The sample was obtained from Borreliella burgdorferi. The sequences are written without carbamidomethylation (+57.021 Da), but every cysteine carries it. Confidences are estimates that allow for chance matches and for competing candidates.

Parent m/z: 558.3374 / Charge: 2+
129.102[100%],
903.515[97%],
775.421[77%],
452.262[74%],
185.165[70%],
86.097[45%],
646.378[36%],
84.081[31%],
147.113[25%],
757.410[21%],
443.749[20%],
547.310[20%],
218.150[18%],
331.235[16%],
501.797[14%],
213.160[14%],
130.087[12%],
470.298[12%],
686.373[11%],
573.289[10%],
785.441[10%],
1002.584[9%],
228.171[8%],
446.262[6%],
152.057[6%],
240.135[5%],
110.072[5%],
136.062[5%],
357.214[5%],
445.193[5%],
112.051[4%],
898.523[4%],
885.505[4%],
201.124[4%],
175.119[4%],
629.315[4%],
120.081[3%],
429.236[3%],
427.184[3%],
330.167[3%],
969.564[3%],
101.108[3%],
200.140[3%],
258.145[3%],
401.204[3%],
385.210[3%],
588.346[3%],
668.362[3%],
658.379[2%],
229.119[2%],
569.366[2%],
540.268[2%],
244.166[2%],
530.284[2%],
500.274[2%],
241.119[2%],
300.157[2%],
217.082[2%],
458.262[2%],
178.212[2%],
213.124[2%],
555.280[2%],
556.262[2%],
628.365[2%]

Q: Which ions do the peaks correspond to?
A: y1+ +K (147.113), y2+ +A (218.150), y3+ +I (331.235), y4+ +N[Deamidated] (446.262), y8+ (903.515), y8++ (452.262), b2+ +VI (213.160), b4+ +TD (429.236), b7+ +LKN[Deamidated] (785.441), b8+ +I (898.523), b9+ +A (969.564), y1-H2O+ (129.102), y1-NH3+ (130.087), y2-H2O+ (200.140), y2-NH3+ (201.124), y8-H2O+ (885.505), y8-NH3++ (443.749), a2+ (185.165), internal-TD (217.082), internal-DL (229.119), internal-N[Deamidated]IA (300.157), internal-ITD (330.167), internal-DLK (357.214), internal-TDLK (458.262), internal-LKN[Deamidated]I (470.298), imm K-NH3 (84.081), imm L/I (86.097), imm K (101.108)

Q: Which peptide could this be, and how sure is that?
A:
- VITDLKN[Deamidated]IAK (very likely, 95%)
- IVTDLKN[Deamidated]IAK (long shot, 5%)
These differ by one swap of neighbours.

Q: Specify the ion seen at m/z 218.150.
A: Peak m/z 218.150 -> y2+: the last 2 residues (AK), charge 1+.

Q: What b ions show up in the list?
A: b2, b4, b7, b8 and b9.

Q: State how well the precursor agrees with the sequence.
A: From the calculated m/z, 558.3372, an error of +0.4 ppm follows.

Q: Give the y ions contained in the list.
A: y1, y2, y3, y4 and y8.